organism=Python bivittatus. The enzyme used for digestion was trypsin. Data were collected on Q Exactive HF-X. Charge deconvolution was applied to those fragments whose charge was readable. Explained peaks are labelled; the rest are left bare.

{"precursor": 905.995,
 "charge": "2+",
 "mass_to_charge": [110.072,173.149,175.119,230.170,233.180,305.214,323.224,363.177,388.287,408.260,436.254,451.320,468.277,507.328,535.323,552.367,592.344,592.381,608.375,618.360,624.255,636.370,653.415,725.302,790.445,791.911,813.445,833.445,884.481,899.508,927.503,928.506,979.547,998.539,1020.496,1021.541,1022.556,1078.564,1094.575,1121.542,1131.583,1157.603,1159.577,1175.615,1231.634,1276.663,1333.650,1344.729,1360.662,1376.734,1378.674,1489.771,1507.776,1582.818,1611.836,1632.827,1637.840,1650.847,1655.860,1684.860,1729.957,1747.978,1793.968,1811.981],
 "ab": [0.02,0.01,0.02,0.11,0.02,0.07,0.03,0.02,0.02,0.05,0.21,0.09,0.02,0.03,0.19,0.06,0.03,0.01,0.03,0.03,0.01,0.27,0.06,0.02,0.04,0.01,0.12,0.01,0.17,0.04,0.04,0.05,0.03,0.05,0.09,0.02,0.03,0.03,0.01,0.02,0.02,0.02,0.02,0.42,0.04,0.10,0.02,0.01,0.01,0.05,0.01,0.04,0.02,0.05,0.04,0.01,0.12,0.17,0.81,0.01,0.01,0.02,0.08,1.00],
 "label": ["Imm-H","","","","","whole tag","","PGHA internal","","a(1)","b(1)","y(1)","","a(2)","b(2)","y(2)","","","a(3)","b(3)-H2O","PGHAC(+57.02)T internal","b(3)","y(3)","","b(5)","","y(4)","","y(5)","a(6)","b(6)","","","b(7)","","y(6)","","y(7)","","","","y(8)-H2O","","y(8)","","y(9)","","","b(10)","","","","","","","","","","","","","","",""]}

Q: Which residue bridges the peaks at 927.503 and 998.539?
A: Here the gap is 71.036, a match for alanine (A) with its residue mass of 71.037.

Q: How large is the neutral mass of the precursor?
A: By the relation M = (m/z − 1.00728) × 2, M is 1809.975 Da.

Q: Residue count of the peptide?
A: Its length is 11 residues.

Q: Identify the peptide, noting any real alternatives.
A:
  (+304.21)-MVTPGHAC(+57.02)TTK(+304.21) - firm, 99%

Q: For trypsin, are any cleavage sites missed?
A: Zero.

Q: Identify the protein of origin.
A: Fructose-bisphosphate aldolase (ALDOA, A0A9F2MXU9), residues 233 to 243.

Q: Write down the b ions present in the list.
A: b1, b2, b3, b5, b6, b7 and b10.

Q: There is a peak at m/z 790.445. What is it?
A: The signal at m/z 790.445 corresponds to b(5), namely the first 5 residues (MVTPG), charge 1+.